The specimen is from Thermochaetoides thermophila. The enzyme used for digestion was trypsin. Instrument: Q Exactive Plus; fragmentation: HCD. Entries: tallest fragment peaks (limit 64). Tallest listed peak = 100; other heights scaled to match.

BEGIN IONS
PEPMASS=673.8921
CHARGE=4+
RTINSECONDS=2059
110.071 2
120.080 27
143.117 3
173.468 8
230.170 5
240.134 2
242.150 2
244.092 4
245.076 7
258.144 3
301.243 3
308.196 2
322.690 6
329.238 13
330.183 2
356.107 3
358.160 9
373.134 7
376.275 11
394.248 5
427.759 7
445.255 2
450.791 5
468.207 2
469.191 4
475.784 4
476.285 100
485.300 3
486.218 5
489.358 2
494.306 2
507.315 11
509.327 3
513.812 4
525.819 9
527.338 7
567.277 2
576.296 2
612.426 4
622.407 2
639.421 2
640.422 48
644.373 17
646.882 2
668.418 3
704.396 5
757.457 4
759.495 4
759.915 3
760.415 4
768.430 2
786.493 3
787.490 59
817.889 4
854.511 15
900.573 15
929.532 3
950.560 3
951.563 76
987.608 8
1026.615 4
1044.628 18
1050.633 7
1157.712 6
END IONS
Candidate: [+229.1629]-VPTLFLSGLQDEIVPPIHMK[+229.1629]
Estimated probability: 99%
Modifications: a TMT 6/10/11-plex tag on the N-terminus and a TMT 6/10/11-plex tag on K20
Precursor error: -1.7 ppm
Intensity explained: 89%
Cleavages seen: 17 of 19
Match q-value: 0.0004
Species: Chaetomium thermophilum
Neutral mass: 2691.539 Da
Stretches of unproven order: P2-T3, E12-I13
Fragment matches: 110.071 -> immonium H; 120.080 -> immonium F; 230.170 -> tag ion; 240.134 -> LSG-H2O internal; 242.150 -> LQ internal; 244.092 -> QD internal; 245.076 -> DE internal; 258.144 -> LSG internal; 301.243 -> a1; 308.196 -> PPI internal; 322.690 -> y3²⁺; 329.238 -> b1; 358.160 -> DEI internal; 373.134 -> QDE internal; 376.275 -> y1; 427.759 -> y5²⁺; 445.255 -> PPIH internal; 476.285 -> y6²⁺; 486.218 -> LQDE internal; 507.315 -> y2; 509.327 -> b3-H2O; 525.819 -> y7²⁺; 527.338 -> b3; 576.296 -> PPIHM internal; 612.426 -> a4; 622.407 -> b4-H2O; 640.422 -> b4; 644.373 -> y3; 646.882 -> y9²⁺; 704.396 -> y10²⁺; 757.457 -> y4; 759.495 -> a5; 759.915 -> y11-NH3²⁺; 760.415 -> y11-NH3²⁺ 13C; 768.430 -> y11²⁺; 787.490 -> b5; 854.511 -> y5; 900.573 -> b6; 951.563 -> y6; 987.608 -> b7; 1026.615 -> b8-H2O; 1044.628 -> b8; 1050.633 -> y7; 1157.712 -> b9